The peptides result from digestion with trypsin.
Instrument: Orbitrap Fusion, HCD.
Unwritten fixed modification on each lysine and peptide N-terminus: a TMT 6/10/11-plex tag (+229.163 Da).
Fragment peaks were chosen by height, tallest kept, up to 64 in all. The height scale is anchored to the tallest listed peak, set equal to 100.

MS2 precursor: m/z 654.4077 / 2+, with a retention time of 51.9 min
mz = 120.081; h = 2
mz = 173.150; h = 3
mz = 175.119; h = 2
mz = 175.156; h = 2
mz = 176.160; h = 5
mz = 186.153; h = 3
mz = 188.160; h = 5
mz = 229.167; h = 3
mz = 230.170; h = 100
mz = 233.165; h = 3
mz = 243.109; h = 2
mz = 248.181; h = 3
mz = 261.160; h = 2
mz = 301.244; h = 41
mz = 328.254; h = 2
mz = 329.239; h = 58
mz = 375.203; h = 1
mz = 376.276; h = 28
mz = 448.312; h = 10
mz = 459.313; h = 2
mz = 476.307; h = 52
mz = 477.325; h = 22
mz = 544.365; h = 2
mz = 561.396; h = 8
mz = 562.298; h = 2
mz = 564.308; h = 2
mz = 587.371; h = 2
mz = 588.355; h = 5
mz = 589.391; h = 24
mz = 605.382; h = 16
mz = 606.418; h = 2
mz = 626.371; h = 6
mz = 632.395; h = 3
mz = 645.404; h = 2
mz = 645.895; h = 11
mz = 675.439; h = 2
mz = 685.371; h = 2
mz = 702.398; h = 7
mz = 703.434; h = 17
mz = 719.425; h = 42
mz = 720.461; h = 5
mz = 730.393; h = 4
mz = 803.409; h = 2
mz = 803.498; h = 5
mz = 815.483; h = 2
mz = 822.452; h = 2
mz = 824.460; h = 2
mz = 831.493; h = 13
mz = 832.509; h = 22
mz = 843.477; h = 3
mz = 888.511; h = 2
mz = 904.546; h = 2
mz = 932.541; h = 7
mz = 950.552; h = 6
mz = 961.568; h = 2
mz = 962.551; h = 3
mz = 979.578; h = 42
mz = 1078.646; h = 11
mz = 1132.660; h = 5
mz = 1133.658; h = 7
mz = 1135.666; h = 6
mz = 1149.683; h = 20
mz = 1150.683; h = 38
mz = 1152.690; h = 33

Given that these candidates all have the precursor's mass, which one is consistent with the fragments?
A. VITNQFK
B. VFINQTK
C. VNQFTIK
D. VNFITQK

B; VFINQTK. Matched b and y fragment ions: 4 for A, 12 for B, 4 for C and 6 for D.

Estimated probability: 0.99
Fragment ions: imm. F at 120.081, cleaved tag at 230.170, FI-CO internal at 233.165, NQ internal at 243.109, FI internal at 261.160, a1 at 301.244, b1 at 329.239, FIN internal at 375.203, y1 at 376.276, a2 at 448.312, y2-H2O at 459.313, b2 at 476.307, y2 at 477.325, a3 at 561.396, y3-H2O at 587.371, y3-NH3 at 588.355, b3 at 589.391, y3 at 605.382, prec-H2O^2 at 645.404, prec-NH3^2 at 645.895, a4 at 675.439, y4-NH3 at 702.398, b4 at 703.434, y4 at 719.425, a5 at 803.498, y5-NH3 at 815.483, b5 at 831.493, y5 at 832.509, a6 at 904.546, b6 at 932.541, y6-H2O at 961.568, y6-NH3 at 962.551, y6 at 979.578